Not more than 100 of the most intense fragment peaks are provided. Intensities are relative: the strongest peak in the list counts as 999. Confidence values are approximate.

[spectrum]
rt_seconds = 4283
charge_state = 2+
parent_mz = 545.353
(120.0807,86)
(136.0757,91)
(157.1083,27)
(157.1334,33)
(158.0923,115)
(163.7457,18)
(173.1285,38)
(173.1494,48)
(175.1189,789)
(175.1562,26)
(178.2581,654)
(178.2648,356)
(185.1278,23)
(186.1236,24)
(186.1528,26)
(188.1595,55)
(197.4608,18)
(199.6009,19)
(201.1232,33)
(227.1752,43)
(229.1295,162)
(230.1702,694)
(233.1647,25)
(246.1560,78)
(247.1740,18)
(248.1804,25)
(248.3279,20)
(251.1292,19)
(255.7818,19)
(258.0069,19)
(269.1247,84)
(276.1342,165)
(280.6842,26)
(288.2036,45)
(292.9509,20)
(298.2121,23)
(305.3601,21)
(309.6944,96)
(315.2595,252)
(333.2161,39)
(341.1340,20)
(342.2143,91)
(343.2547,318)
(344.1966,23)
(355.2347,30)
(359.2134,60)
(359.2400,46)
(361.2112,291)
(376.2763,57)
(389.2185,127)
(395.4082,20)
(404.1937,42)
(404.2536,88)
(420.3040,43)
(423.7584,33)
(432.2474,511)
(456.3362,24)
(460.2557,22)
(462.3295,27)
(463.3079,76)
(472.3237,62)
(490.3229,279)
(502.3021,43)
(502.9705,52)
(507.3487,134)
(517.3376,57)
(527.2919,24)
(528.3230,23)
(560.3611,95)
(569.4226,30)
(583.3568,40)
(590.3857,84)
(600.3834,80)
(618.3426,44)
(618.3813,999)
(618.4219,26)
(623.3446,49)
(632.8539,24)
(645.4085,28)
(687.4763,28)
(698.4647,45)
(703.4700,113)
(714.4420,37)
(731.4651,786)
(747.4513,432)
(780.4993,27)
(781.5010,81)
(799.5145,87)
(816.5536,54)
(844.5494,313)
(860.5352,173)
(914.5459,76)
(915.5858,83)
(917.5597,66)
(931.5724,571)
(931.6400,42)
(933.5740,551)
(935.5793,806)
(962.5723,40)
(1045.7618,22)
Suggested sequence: [+229.1629]-LFQLLAR, probability 99%
PTMs: a TMT 6/10/11-plex tag on the N-terminus | Monoisotopic mass: 1088.6909 Da | Intensity explained: 48% | Bonds covered: 6 of 6 | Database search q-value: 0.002 | Protein's organism: Cricetulus griseus | Neutral mass: 1088.691 Da | Order not fixed by the main ion series: none
Fragment ions: 175.1189: y1, 246.1560: y2, 359.2400: y3, 472.3237: y4, 600.3834: y5, 747.4513: y6, 343.2547: b1, 490.3229: b2, 618.3813: b3, 731.4651: b4, 844.5494: b5, 915.5858: b6, 157.1083: y1-H2O, 158.0923: y1-NH3, 229.1295: y2-NH3, 342.2143: y3-NH3, 583.3568: y5-NH3, 714.4420: b4-NH3, 315.2595: a1, 462.3295: a2, 590.3857: a3, 703.4700: a4, 816.5536: a5, 298.2121: LLA internal, 355.2347: QLL internal, 389.2185: FQL internal, 502.3021: FQLL internal, 120.0807: immonium F, 230.1702: intact tag

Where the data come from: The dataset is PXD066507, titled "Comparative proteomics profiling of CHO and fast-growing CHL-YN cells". Species sampled: Cricetulus griseus. Sample details: tmt channels: CHO-K1-IgG cells, CHL-YN-IgG cells, lung tissue (triplicates); fraction: 23. The peptides result from digestion with trypsin. Fragmentation: HCD; instrument: Orbitrap Fusion Lumos.